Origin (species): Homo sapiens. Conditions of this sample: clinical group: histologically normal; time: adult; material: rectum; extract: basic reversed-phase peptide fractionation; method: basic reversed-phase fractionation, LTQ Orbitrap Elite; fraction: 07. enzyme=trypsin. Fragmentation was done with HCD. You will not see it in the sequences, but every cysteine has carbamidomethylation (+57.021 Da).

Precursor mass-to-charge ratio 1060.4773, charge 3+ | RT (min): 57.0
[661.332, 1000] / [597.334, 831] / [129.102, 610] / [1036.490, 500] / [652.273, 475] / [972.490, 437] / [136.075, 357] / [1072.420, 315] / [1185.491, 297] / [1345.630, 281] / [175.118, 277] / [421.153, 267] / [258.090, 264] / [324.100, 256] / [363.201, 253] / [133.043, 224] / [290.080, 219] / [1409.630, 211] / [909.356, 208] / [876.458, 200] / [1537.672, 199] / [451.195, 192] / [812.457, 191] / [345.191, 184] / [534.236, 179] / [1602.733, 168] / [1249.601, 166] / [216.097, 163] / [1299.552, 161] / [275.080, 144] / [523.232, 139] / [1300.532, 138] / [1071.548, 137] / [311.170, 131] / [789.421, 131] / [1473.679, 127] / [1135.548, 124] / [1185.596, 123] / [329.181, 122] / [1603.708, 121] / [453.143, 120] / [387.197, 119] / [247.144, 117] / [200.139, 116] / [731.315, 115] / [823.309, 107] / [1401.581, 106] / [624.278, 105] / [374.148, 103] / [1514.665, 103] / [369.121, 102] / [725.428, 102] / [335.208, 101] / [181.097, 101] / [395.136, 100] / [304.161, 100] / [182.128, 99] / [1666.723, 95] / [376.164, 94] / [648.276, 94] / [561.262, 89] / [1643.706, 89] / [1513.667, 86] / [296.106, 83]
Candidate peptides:
  KAYCEPCYINTLEQCNVCSKPIM(ox)ER | very high
Mods: oxidation on M23
Molecular formula: C132H211N37O44S5
Precursor error: +2.7 ppm
Share of listed intensity explained: 86%
Bonds covered: 20 of 24
From protein: Lipoma-preferred partner (LPP, Q93052)
Taxon: Homo sapiens
Assignments: 133.04 -> immonium C(cam) | 136.08 -> immonium Y | 175.12 -> y1 | 182.13 -> b2-H2O | 200.14 -> b2 | 216.10 -> int NT | 258.09 -> int PC | 275.08 -> int CN | 290.08 -> int CE | 296.11 -> int YC-CO | 304.16 -> y2 | 311.17 -> int INT-H2O | 324.10 -> int YC | 329.18 -> int INT | 335.21 -> a3 | 345.19 -> b3-H2O | 363.20 -> b3 | 374.15 -> int CNV | 376.16 -> int CSK | 387.20 -> y3-CH4SO | 395.14 -> int AYC | 421.15 -> int PCY | 451.20 -> y3 | 453.14 -> int YCE | 523.23 -> b4 | 534.24 -> int PCYI | 597.33 -> y5-CH4SO | 624.28 -> a5 | 648.28 -> int PCYIN | 652.27 -> b5 | 661.33 -> y5 | 725.43 -> y6-CH4SO | 731.32 -> b6-H2O | 789.42 -> y6 | 812.46 -> y7-CH4SO | 876.46 -> y7 | 909.36 -> b7 | 972.49 -> y8-CH4SO | 1036.49 -> y8 | 1072.42 -> b8 | 1135.55 -> y9 | 1185.49 -> b9 | 1185.60 -> y10-CH4SO | 1249.60 -> y10 | 1299.55 -> b10 | 1345.63 -> y11-CH4SO | 1409.63 -> y11 | 1513.67 -> b12 | 1514.67 -> b12 M+1 | 1537.67 -> y12 | 1602.73 -> y13-CH4SO | 1666.72 -> y13